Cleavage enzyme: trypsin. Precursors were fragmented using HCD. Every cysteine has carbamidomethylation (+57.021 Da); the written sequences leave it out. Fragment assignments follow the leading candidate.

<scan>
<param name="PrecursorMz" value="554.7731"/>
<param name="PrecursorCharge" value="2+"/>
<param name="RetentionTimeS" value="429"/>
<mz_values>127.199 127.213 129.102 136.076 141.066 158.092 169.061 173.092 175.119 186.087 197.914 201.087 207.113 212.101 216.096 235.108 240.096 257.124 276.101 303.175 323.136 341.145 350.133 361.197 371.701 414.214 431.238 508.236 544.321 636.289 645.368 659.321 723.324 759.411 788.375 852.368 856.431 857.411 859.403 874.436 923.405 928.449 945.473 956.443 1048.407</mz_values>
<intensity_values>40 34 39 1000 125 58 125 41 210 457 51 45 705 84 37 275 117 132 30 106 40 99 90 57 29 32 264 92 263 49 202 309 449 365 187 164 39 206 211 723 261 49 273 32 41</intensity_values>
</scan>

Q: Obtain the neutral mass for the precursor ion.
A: Neutral mass: 1107.532 Da; formula: (m/z − 1.00728) × 2.

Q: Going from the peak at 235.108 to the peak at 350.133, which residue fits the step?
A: The residue matching the gap of 115.025 is aspartate (D), residue mass 115.027.

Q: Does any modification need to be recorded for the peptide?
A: Negative.

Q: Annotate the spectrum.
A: imm Y (136.076), y1-17 (158.092), y1 (175.119), a2 (207.113), internal NT (216.096), b2 (235.108), internal QQ (257.124), y2 (303.175), b3 (350.133), y6-17^2+ (371.701), y3-17 (414.214), y3 (431.238), y4 (544.321), y5 (645.368), y6 (759.411), y7-18 (856.431), y7-17 (857.411), y7 (874.436), y8-17 (928.449), y8 (945.473)

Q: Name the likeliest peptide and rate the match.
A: YADNTIQQR
Posterior probability: 99%

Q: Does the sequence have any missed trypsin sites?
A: No.

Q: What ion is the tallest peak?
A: m/z 136.076 is imm Y: the immonium ion of tyrosine.

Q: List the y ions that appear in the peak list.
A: y1, y2, y3, y4, y5, y6, y7 and y8.

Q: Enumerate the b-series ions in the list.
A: b2 and b3.